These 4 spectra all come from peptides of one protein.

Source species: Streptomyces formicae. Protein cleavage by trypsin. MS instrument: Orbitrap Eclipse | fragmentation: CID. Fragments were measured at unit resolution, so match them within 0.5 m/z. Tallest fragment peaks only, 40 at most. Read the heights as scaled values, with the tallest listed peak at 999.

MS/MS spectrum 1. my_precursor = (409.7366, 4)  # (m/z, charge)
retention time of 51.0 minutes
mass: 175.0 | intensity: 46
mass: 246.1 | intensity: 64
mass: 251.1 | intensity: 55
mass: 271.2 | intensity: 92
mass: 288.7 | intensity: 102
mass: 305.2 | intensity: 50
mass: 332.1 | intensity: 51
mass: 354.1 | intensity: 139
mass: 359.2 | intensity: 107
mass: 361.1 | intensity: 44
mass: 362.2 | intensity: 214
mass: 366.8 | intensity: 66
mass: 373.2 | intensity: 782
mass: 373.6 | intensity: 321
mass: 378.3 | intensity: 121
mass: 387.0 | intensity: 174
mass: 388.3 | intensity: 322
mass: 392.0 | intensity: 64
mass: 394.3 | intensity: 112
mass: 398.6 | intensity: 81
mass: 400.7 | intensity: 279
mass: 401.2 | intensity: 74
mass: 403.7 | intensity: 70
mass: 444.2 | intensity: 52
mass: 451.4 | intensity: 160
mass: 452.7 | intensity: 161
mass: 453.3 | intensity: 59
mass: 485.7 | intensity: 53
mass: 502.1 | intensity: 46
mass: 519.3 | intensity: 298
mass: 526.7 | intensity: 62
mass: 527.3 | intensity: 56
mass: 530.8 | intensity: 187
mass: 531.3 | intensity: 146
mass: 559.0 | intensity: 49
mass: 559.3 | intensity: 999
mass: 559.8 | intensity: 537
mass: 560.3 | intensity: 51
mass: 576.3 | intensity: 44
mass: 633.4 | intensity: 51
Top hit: [TMTpro]-TIGGVQLHVHDR
Match confidence: 99%
Runners-up: none
Ions assigned:
y1+: 175.0
y10+++: 373.2
a1+: 378.3
y7++: 452.7
b2+: 519.3
y9++: 530.8
y10++: 559.3
b3+: 576.3
b4+: 633.4

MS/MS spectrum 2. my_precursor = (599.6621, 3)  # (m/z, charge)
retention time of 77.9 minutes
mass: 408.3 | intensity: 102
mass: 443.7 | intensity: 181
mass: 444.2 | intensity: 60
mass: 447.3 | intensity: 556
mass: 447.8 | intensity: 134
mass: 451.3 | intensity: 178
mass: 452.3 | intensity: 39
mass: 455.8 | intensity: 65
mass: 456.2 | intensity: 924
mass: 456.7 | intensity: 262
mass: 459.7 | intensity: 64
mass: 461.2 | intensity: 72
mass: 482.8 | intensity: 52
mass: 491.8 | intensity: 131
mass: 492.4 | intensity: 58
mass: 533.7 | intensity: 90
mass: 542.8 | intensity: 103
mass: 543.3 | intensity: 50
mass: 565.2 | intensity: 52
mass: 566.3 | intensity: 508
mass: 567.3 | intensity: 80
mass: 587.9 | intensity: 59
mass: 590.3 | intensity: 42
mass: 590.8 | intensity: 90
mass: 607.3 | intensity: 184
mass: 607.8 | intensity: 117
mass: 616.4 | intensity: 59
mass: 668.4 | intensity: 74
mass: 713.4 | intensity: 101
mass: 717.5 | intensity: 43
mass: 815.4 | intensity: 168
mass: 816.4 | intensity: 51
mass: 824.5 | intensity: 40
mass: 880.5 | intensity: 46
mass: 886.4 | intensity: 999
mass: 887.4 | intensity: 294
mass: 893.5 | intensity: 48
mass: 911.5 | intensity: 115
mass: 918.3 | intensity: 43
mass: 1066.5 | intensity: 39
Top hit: [TMTpro]-EAYFAPTFDK[TMTpro]
Match confidence: 99%
Runners-up: none
Ions assigned:
b5++: 443.7
y5-H2O++: 447.3
y1+: 451.3
y1+ 13C: 452.3
y5++: 456.2
y6++: 491.8
b7-H2O++: 533.7
b7++: 542.8
y7++: 565.2
y2+: 566.3
y2+ 13C: 567.3
b8-H2O++: 607.3
b8++: 616.4
b3+: 668.4
y3+: 713.4
b4+: 815.4
b4+ 13C: 816.4
b5+: 886.4
b5+ 13C: 887.4
y5-H2O+: 893.5
y5+: 911.5
b7-H2O+: 1066.5

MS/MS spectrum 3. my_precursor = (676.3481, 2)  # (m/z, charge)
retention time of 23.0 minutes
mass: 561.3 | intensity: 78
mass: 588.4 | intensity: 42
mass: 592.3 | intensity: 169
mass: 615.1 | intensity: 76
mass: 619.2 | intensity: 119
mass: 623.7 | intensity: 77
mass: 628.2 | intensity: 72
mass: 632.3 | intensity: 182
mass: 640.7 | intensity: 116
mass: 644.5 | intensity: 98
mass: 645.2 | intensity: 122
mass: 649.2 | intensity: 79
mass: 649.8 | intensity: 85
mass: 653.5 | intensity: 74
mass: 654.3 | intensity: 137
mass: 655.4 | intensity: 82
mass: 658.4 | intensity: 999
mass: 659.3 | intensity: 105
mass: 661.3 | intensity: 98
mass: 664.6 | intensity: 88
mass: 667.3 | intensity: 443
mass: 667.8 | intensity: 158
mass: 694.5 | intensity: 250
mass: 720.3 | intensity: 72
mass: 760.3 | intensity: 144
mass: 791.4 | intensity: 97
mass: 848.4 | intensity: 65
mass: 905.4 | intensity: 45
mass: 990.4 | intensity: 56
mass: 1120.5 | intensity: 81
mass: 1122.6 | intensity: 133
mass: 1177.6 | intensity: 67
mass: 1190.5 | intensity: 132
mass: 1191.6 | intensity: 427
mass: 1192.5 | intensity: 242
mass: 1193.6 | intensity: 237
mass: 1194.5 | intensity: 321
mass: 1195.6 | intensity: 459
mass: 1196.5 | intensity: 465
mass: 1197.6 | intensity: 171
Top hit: [TMTpro]-GTEQAGGSQGR
Match confidence: 99%
Runners-up: none
Ions assigned:
y6+: 561.3
b3+: 592.3
y7+: 632.3
precursor-H2O++: 667.3
b4+: 720.3
y8+: 760.3
b5+: 791.4
b6+: 848.4
b7+: 905.4
y10+: 990.4
b9+: 1120.5
b10+: 1177.6

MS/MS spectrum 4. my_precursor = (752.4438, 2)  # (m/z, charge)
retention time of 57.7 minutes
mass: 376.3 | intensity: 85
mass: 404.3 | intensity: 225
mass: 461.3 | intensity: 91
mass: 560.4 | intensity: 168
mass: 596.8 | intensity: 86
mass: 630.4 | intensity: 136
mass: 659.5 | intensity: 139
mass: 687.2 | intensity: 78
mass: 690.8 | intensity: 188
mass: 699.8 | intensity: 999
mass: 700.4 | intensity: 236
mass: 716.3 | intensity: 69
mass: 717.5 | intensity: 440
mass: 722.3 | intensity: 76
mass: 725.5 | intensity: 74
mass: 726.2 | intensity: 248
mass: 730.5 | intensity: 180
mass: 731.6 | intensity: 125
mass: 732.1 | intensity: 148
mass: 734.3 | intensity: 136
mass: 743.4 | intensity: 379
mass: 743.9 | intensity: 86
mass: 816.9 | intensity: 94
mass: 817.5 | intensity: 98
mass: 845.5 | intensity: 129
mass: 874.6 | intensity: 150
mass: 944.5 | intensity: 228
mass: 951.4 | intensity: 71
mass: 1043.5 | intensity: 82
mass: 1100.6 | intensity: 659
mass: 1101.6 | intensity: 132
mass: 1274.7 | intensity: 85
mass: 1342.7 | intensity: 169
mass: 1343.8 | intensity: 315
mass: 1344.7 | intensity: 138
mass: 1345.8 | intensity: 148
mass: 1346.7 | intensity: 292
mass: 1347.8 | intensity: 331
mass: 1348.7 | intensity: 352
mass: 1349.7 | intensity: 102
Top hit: [TMTpro]-VGVVTNPTGVTR
Match confidence: 99%
Runners-up: none
Ions assigned:
a1+: 376.3
b1+: 404.3
b2+: 461.3
b3+: 560.4
y6+: 630.4
b4+: 659.5
precursor-H2O++: 743.4
y8+: 845.5
b6+: 874.6
y9+: 944.5
y10+: 1043.5
y11+: 1100.6
y11+ 13C: 1101.6

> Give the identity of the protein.
YzbB (KY5_1553, A0A291Q4C3).

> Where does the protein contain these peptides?
VGVVTNPTGVTR (57-68), GTEQAGGSQGR (97-107), EAYFAPTFDK (316-325), TIGGVQLHVHDR (330-341).

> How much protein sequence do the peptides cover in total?
A total of 45 of 416 residues (11%).